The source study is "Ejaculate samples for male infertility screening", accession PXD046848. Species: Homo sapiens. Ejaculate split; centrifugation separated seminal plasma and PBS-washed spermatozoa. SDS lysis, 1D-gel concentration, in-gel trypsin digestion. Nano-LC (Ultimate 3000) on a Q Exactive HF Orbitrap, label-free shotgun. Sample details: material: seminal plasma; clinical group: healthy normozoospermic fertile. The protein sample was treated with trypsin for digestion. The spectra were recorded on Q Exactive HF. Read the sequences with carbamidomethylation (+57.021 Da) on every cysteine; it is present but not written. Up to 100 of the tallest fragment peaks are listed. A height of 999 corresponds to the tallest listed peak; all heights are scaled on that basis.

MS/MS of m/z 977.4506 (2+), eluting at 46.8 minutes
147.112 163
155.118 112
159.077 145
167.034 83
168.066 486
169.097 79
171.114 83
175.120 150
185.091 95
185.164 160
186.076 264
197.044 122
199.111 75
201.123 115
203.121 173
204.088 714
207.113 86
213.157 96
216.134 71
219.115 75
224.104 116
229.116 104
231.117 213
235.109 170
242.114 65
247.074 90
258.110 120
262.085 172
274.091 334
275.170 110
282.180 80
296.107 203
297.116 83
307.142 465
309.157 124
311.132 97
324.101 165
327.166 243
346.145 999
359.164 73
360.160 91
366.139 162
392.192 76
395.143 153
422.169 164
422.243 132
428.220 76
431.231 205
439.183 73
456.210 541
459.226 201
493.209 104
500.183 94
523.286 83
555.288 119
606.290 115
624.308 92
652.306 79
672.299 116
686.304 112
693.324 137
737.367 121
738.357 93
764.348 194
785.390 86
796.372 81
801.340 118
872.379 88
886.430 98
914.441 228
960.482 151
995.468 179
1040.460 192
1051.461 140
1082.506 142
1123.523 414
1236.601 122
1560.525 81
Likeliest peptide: VMDLPTQEPALGTTCYAS
Estimated probability: 85%
Could also be: none
Monoisotopic mass: 1952.8860 Da
Protein: Prostate-specific antigen (KLK3, P07288)
Taxon: Homo sapiens
Termini: one end was not made by the enzyme
Order not fixed by the main ion series: V1-M2, P5-Q7, P9-A10, L11-T14, C15-S18
Ions assigned: {"159.077": "y2-18", "203.121": "a2", "231.117": "b2", "346.145": "b3", "431.231": "a4", "459.226": "b4", "500.183": "y4", "785.390": "b7", "872.379": "y8", "886.430": "a8", "914.441": "b8", "1040.460": "y10", "1082.506": "b10"}